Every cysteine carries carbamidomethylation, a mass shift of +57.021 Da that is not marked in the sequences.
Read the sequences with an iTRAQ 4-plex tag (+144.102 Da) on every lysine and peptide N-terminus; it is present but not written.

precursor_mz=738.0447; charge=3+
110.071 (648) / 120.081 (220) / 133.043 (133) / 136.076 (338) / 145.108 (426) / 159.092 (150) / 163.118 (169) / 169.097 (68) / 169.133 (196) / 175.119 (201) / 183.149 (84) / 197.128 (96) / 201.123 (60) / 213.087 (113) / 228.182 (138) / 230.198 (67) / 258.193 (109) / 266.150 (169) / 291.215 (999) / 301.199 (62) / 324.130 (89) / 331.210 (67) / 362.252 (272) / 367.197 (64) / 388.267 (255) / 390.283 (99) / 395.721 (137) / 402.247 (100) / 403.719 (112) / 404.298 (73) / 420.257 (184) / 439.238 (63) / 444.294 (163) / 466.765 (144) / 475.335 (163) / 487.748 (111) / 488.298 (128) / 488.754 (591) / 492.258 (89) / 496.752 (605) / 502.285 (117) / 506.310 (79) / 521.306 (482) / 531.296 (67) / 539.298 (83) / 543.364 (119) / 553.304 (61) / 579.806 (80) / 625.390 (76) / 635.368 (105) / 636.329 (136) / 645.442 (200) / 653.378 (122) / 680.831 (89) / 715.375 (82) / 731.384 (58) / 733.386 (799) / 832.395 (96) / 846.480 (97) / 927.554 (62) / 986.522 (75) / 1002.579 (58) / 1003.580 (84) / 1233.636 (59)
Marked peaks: imm H (110.071), imm F (120.081), imm C(cam) (133.043), tag ion (145.108), int(PD) (213.087), a1 (230.198), b1 (258.193), y1 (291.215), y5²⁺ (367.197), y2-H2O (402.247), b5²⁺ (403.719), y2 (420.257), b6²⁺ (439.238), b7-H2O²⁺ (487.748), b3-H2O (488.298), b7²⁺ (496.752), b3 (506.310), y3 (521.306), b4-H2O (635.368), y4 (636.329), b4 (653.378), y5-H2O (715.375), y5 (733.386)
Rank 1: LFTFH[Oxidation]ADICTLPDTEK
Conf.: favoured
Not ruled out: n/a
Measured neutral mass: 2211.112 Da

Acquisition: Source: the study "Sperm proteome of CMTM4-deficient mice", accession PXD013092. The sample is from Mus musculus. Experimental condition: material: sperm; itraq mix: Cmtm4 knockout and wild type. Protein cleavage by trypsin. The peptides were measured on Q Exactive.